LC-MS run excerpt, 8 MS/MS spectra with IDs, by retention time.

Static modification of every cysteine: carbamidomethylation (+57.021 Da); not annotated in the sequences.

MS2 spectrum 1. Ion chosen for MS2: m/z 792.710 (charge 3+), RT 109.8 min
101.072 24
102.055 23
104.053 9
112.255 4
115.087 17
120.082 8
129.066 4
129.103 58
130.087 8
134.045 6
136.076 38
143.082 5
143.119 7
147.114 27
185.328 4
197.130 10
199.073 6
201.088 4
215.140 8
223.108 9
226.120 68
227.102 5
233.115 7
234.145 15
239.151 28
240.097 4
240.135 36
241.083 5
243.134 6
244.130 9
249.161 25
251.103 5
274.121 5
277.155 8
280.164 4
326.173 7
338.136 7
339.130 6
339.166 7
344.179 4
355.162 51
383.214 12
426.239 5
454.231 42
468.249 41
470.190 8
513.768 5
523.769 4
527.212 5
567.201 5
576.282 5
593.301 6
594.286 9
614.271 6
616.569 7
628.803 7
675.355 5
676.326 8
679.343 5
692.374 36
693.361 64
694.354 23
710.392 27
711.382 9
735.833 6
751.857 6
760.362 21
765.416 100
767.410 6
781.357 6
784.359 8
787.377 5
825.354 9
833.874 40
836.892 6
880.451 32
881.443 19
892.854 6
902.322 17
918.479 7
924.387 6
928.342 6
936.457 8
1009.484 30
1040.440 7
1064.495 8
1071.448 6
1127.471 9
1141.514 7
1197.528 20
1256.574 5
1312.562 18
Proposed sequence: QKPQEVPQEN[+0.9840]GMEDPSISFSK
Confidence: 85%
Annotation: {"a(1)": 101.072, "imm. E": 102.055, "imm. M": 104.053, "imm. F": 120.082, "y(1)-18": 129.103, "y(1)-17": 130.087, "y(1)": 147.114, "int VP": 197.130, "int PQ": 226.120, "y(2)": 234.145, "b(2)-18": 239.151, "b(2)-17": 240.135, "y(6)-17^2": 326.173, "int PQE": 355.162, "y(7)^2": 383.214, "int PQEV": 454.231, "y(4)": 468.249, "int PQEN[+0.9840]": 470.190, "b(9)-18^2": 523.769, "int PQEN[+0.9840]G": 527.212, "b(5)-18": 593.301, "b(5)-17": 594.286, "int PQEVPQ": 679.343, "b(6)-18": 692.374, "b(6)-17": 693.361, "b(6)": 710.392, "y(7)": 765.416, "y(15)-17^2": 825.354, "y(15)^2": 833.874, "y(8)": 880.451, "b(8)-17": 918.479, "y(9)": 1009.484, "y(11)": 1197.528, "y(12)": 1312.562}

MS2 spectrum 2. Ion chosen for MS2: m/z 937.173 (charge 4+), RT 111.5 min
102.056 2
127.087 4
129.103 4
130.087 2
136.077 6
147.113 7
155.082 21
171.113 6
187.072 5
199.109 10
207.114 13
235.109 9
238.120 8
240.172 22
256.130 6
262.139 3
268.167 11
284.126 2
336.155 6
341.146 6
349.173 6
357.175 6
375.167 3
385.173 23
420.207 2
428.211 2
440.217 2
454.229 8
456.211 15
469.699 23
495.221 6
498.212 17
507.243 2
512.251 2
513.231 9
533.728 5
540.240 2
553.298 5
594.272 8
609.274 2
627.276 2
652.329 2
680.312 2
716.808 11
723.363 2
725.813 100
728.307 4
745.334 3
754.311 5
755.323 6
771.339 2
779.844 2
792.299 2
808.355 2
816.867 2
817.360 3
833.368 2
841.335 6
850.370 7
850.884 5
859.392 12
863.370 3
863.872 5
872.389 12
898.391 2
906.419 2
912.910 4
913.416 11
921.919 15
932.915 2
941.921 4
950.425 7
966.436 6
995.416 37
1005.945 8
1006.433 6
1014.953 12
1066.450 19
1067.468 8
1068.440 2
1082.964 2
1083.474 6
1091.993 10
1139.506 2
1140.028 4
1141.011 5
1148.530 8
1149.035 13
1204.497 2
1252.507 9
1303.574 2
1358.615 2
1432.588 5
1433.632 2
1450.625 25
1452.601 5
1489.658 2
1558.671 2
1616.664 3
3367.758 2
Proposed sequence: AYTGFSSNSERGTEAGQVGEPGIPTGEAGPSCSSASDK
Confidence: 99%
Annotation: {"imm. E": 102.056, "int PG-28": 127.087, "y(1)-18": 129.103, "y(1)-17": 130.087, "imm. Y": 136.077, "y(1)": 147.113, "int PG": 155.082, "int GI": 171.113, "int GE": 187.072, "int PT": 199.109, "a(2)": 207.114, "b(2)": 235.109, "int PTG-18": 238.120, "int PTG": 256.130, "y(2)": 262.139, "int PGI": 268.167, "int GEP": 284.126, "b(3)": 336.155, "int GEPG": 341.146, "y(3)": 349.173, "b(4)-18": 375.167, "int PTGE": 385.173, "y(4)": 420.207, "int PTGEA": 456.211, "y(9)^2": 469.699, "y(10)^2": 498.212, "y(5)": 507.243, "a(5)": 512.251, "int PTGEAG": 513.231, "y(11)^2": 533.728, "b(5)": 540.240, "y(6)": 594.272, "b(6)-18": 609.274, "b(6)": 627.276, "y(15)-18^2": 716.808, "y(15)^2": 725.813, "y(7)": 754.311, "b(15)-17^2": 771.339, "b(15)^2": 779.844, "b(16)^2": 808.355, "y(8)": 841.335, "y(18)-18^2": 850.370, "y(18)-17^2": 850.884, "y(18)^2": 859.392, "b(17)-18^2": 863.370, "b(17)-17^2": 863.872, "b(17)^2": 872.389, "b(18)-18^2": 912.910, "b(18)-17^2": 913.416, "b(18)^2": 921.919, "parent-17^4": 932.915, "b(19)-17^2": 941.921, "b(19)^2": 950.425, "y(10)": 995.416, "b(20)-18^2": 1005.945, "b(20)-17^2": 1006.433, "b(20)^2": 1014.953, "y(11)": 1066.450, "b(22)-18^2": 1082.964, "b(22)-17^2": 1083.474, "b(22)^2": 1091.993, "b(23)-18^2": 1139.506, "b(23)-17^2": 1140.028, "b(23)^2": 1148.530, "b(23)^2 13C": 1149.035, "y(13)": 1252.507, "b(13)": 1358.615, "y(15)-18": 1432.588, "y(15)": 1450.625, "b(15)": 1558.671}

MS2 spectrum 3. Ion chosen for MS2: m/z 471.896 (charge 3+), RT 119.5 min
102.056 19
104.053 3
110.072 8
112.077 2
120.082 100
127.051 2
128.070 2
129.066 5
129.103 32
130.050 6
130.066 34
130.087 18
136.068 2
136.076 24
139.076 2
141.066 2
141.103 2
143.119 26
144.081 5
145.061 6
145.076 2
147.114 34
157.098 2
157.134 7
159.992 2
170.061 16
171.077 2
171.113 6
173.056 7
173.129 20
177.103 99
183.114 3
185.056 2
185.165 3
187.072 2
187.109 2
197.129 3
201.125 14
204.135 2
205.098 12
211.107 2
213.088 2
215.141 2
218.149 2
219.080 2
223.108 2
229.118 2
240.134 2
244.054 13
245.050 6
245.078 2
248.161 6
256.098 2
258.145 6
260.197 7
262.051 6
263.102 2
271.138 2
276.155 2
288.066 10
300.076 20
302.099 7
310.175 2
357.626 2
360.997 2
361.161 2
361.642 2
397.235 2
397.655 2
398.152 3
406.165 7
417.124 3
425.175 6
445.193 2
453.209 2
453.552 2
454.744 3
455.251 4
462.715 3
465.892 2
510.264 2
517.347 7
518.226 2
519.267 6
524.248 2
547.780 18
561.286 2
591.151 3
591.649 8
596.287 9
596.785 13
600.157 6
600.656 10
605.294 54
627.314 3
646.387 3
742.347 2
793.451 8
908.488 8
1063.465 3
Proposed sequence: GFN[+0.9840]GEDFERLTK
Confidence: 99%
Annotation: {"imm. E": 102.056, "imm. F": 120.082, "y(1)-18": 129.103, "y(1)-17": 130.087, "int N[+0.9840]G-28": 145.061, "y(1)": 147.114, "int N[+0.9840]G": 173.056, "a(2)": 177.103, "int GE": 187.072, "int LT-18": 197.129, "b(2)": 205.098, "int LT": 215.141, "int ED": 245.078, "y(2)": 248.161, "int FN[+0.9840]": 263.102, "int N[+0.9840]GE": 302.099, "y(6)^2": 397.235, "int N[+0.9840]GED": 417.124, "y(7)^2": 454.744, "parent-18^3": 465.892, "y(8)-18^2": 510.264, "y(4)": 517.347, "y(8)^2": 519.267, "y(9)^2": 547.780, "y(10)-18^2": 596.287, "y(10)-17^2": 596.785, "y(10)^2": 605.294, "y(5)": 646.387, "y(6)": 793.451, "y(7)": 908.488}

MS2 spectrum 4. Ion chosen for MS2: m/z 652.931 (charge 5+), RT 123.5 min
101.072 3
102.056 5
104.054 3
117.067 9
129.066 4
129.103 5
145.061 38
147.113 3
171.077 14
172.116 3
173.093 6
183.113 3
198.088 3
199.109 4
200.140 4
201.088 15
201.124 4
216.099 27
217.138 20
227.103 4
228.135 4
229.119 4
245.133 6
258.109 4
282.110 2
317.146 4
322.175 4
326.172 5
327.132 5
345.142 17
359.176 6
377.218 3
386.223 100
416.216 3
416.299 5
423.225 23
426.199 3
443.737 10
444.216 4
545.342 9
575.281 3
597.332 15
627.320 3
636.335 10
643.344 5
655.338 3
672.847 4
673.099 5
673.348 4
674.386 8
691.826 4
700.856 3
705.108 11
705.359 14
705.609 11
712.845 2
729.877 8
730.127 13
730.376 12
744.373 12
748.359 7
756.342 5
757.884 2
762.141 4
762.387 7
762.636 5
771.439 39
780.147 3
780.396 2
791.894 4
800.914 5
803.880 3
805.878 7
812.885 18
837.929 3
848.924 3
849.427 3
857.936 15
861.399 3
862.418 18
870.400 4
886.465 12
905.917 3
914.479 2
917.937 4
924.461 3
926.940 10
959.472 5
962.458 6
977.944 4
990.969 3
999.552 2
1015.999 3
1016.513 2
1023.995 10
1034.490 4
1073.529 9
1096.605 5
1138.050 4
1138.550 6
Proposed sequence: SGAEVEAGDAAERRAPEEELPPLDPEEIRK
Confidence: 99%
Annotation: {"int GA-28": 101.072, "imm. E": 102.056, "a(2)": 117.067, "int GA": 129.066, "y(1)-18": 129.103, "b(2)": 145.061, "y(1)": 147.113, "int AE-28": 173.093, "b(3)-18": 198.088, "int PE-28": 199.109, "y(3)-17^2": 200.140, "int AE": 201.088, "int EV-28": 201.124, "b(3)": 216.099, "int PE": 227.103, "int EV": 229.119, "int GAE": 258.109, "a(4)": 317.146, "int PLD": 326.172, "b(4)-18": 327.132, "b(4)": 345.142, "y(6)-18^2": 377.218, "y(6)^2": 386.223, "y(3)": 416.299, "int PPLD": 423.225, "b(5)-18": 426.199, "y(7)^2": 443.737, "y(4)": 545.342, "y(10)^2": 597.332, "y(5)": 674.386, "b(14)-17^2": 691.826, "y(6)": 771.439, "y(7)": 886.465, "b(19)^2": 977.944, "y(8)": 999.552, "b(20)^2": 1034.490, "y(9)": 1096.605}

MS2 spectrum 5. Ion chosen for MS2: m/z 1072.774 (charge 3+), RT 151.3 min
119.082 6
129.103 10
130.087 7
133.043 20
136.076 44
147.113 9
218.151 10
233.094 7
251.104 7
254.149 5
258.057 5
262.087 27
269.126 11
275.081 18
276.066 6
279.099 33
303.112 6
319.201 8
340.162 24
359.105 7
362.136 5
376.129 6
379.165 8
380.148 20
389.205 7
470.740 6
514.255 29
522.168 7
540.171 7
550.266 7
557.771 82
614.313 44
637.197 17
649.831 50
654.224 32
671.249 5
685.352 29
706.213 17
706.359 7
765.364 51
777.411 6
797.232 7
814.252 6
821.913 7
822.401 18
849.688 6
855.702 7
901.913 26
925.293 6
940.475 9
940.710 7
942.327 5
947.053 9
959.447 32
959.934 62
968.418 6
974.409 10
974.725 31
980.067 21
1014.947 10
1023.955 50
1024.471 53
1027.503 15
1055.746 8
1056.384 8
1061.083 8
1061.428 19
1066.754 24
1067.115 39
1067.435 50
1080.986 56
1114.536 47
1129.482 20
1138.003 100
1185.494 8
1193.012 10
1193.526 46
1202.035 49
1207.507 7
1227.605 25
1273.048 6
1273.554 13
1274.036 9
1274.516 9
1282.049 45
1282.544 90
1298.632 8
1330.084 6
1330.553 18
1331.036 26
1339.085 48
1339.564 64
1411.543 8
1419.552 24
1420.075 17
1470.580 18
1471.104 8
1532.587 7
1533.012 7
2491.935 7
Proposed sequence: YDTCNCQNNEDCLCAALSSYARACTAK
Confidence: 99%
Annotation: {"y(1)-18": 129.103, "y(1)-17": 130.087, "imm. C(cam)": 133.043, "imm. Y": 136.076, "y(1)": 147.113, "y(2)": 218.151, "a(2)": 251.104, "int TC": 262.087, "int CN": 275.081, "int DC": 276.066, "b(2)": 279.099, "int CAA": 303.112, "y(3)": 319.201, "b(3)-18": 362.136, "int TCN": 376.129, "b(3)": 380.148, "y(7)^2": 389.205, "y(8)^2": 470.740, "y(9)^2": 514.255, "b(4)-18": 522.168, "b(4)": 540.171, "y(5)": 550.266, "y(10)^2": 557.771, "y(11)^2": 614.313, "b(5)-17": 637.197, "y(12)^2": 649.831, "b(5)": 654.224, "y(13)^2": 685.352, "y(6)": 706.359, "y(14)^2": 765.364, "y(7)": 777.411, "b(6)-17": 797.232, "b(6)": 814.252, "y(15)^2": 821.913, "y(16)^2": 901.913, "b(7)-17": 925.293, "y(8)": 940.475, "y(17)^2": 959.447, "y(18)-18^2": 1014.947, "y(18)^2": 1023.955, "y(9)": 1027.503, "parent-18^3": 1066.754, "y(19)^2": 1080.986, "y(10)": 1114.536, "y(20)-17^2": 1129.482, "y(20)^2": 1138.003, "y(21)-18^2": 1193.012, "y(21)-17^2": 1193.526, "y(21)^2": 1202.035, "y(11)": 1227.605, "y(22)-18^2": 1273.048, "y(22)-17^2": 1273.554, "y(22)^2": 1282.049, "y(22)^2 13C": 1282.544, "y(12)": 1298.632, "y(23)-18^2": 1330.084, "y(23)-17^2": 1330.553, "y(23)^2": 1339.085}

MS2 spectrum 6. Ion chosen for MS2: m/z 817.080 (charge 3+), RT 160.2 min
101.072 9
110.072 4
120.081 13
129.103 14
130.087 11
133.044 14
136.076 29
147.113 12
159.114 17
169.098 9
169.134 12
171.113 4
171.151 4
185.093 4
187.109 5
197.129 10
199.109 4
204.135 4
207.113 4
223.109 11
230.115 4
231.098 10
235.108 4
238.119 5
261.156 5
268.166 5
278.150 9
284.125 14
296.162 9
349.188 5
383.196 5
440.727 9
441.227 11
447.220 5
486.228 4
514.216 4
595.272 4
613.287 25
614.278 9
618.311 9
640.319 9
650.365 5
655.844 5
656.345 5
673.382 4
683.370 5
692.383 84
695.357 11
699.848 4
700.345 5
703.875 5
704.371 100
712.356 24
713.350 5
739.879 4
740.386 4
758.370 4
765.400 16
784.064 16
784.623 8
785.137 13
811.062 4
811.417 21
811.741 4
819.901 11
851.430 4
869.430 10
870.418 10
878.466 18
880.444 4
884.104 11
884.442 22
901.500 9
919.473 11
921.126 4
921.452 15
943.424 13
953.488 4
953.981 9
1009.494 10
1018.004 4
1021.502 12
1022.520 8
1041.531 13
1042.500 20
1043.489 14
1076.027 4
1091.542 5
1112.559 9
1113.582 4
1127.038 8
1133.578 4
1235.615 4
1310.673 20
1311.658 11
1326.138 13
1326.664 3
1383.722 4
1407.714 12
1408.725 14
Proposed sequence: VPADTEVVCAPPTAYIDFARQ[+0.9840]K
Confidence: 98%
Annotation: {"imm. F": 120.081, "y(1)-18": 129.103, "y(1)-17": 130.087, "imm. C(cam)": 133.044, "imm. Y": 136.076, "y(1)": 147.113, "int PA": 169.098, "a(2)": 169.134, "int PT-28": 171.113, "b(2)": 197.129, "int PT": 199.109, "int AY-28": 207.113, "int TE": 231.098, "int AY": 235.108, "b(3)": 268.166, "int PPT-18": 278.150, "int PAD": 284.125, "int PPT": 296.162, "b(4)": 383.196, "int PADTE": 514.216, "b(6)-18": 595.272, "b(6)": 613.287, "y(5)": 650.365, "y(11)^2": 655.844, "y(11)^2 13C": 656.345, "y(12)-18^2": 695.357, "y(12)^2": 704.371, "b(7)": 712.356, "y(13)^2": 739.879, "y(13)^2 13C": 740.386, "y(6)": 765.400, "parent-18^3": 811.062, "b(8)": 811.417, "y(14)^2": 819.901, "y(15)^2": 869.430, "y(7)": 878.466, "y(8)": 1041.531, "b(10)": 1042.500, "y(19)^2": 1091.542, "y(9)": 1112.559, "y(20)^2": 1127.038, "y(11)": 1310.673, "y(12)": 1407.714, "y(12) 13C": 1408.725}

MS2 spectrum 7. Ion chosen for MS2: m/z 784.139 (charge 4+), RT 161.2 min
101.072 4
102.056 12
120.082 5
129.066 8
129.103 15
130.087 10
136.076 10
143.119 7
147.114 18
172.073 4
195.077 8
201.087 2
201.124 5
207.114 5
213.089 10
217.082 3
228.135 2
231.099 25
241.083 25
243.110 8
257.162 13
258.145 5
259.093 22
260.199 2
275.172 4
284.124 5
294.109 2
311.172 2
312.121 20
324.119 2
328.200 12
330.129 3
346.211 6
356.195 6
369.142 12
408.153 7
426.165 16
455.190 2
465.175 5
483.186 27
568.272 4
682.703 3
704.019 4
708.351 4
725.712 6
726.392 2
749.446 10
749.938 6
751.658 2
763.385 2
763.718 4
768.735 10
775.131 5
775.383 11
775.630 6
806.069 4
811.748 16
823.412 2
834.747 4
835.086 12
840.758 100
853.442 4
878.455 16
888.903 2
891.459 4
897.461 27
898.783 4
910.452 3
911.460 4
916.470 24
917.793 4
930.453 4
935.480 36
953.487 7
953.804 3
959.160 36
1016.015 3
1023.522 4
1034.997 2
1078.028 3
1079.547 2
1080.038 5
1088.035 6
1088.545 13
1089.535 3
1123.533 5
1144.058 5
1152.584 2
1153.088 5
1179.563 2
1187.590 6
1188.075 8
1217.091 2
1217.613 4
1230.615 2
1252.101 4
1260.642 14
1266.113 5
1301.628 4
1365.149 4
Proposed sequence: EEAGGGISEEEAAQYDRQIRLWGLEAQK
Confidence: 99%
Annotation: {"imm. Q": 101.072, "a(1)": 102.056, "int AG": 129.066, "y(1)-18": 129.103, "y(1)-17": 130.087, "imm. Y": 136.076, "y(1)": 147.114, "int GGG": 172.073, "int EA": 201.087, "int IS": 201.124, "int SE": 217.082, "int GGI": 228.135, "a(2)": 231.099, "b(2)-18": 241.083, "int AGGG": 243.110, "y(2)-18": 257.162, "y(2)-17": 258.145, "b(2)": 259.093, "y(2)": 275.172, "b(3)-18": 312.121, "y(3)-18": 328.200, "b(3)": 330.129, "y(3)": 346.211, "b(4)-18": 369.142, "b(5)-18": 426.165, "b(6)-18": 483.186, "y(17)^3": 682.703, "y(18)^3": 725.712, "y(12)^2": 749.446, "y(19)^3": 768.735, "y(20)^3": 811.748, "y(21)^3": 840.758, "y(22)^3": 878.455, "y(23)^3": 897.461, "y(24)^3": 916.470, "y(25)^3": 935.480, "b(26)^3": 953.804, "y(26)^3": 959.160, "y(18)-17^2": 1079.547, "y(19)^2": 1152.584, "y(19)^2 13C": 1153.088, "y(21)-17^2": 1252.101, "y(21)^2": 1260.642}

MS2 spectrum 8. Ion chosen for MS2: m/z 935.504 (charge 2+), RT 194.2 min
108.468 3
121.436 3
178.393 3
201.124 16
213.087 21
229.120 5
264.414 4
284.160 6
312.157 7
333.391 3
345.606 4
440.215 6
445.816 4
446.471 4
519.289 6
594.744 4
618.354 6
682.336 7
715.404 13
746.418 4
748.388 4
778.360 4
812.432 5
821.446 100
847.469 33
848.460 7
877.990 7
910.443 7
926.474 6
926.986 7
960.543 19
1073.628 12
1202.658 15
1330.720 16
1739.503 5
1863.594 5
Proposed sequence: DLPDVQELITQVRSEK
Confidence: 99%
Annotation: {"a(2)": 201.124, "int PD": 213.087, "b(2)": 229.120, "int PDV": 312.157, "int PDVQ": 440.215, "y(4)": 519.289, "y(5)": 618.354, "int PDVQEL": 682.336, "y(12)^2": 715.404, "y(6)": 746.418, "y(14)-18^2": 812.432, "y(14)^2": 821.446, "y(7)": 847.469, "y(15)^2": 877.990, "b(8)": 910.443, "parent-17^2": 926.986, "y(8)": 960.543, "y(9)": 1073.628, "y(10)": 1202.658, "y(11)": 1330.720}

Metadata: The sample originates from Homo sapiens. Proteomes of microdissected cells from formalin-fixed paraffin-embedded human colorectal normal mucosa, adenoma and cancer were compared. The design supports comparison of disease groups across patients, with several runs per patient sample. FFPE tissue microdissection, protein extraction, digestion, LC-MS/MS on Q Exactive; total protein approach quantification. Experimental condition: material: colorectal tissue, microdissected cells (FFPE); clinical group: adenoma. Digested with trypsin. Fragmentation: HCD.